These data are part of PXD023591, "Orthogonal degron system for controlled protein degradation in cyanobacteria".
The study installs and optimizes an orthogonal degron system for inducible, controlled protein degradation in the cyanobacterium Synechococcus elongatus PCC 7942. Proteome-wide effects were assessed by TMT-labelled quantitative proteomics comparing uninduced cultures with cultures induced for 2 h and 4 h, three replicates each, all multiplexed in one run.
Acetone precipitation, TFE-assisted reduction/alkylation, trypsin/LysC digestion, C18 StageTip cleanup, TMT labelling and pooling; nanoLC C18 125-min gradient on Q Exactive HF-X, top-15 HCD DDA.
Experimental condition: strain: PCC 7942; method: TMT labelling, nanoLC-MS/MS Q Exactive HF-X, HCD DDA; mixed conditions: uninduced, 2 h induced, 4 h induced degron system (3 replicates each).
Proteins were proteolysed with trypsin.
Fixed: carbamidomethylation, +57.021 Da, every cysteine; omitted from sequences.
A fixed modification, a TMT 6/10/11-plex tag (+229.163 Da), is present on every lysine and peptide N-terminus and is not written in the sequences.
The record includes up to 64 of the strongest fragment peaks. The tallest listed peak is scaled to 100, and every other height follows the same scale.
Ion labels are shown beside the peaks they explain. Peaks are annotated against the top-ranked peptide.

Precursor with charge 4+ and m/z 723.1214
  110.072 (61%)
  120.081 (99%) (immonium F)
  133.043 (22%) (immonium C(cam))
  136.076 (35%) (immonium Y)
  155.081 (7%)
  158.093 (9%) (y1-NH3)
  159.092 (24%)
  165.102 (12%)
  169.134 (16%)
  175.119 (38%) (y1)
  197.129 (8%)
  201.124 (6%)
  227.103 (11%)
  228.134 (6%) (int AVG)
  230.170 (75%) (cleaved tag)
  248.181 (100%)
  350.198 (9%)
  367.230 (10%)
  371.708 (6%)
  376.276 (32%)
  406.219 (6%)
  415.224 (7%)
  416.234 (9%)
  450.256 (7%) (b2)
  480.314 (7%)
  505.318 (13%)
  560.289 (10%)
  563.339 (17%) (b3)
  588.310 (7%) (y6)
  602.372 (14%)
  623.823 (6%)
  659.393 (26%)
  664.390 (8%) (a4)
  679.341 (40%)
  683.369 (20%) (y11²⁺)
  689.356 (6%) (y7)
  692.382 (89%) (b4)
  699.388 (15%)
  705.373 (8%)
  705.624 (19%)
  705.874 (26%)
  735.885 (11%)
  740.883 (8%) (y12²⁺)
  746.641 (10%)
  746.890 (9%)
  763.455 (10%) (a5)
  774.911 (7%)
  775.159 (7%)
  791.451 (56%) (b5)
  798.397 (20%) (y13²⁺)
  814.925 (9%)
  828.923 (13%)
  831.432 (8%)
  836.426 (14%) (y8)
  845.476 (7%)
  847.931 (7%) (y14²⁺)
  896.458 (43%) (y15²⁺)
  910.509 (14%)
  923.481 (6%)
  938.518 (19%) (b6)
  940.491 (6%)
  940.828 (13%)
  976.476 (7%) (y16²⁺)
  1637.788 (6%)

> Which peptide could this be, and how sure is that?
  YGLEVFCPVDDKGDFTAAVGDR, 99%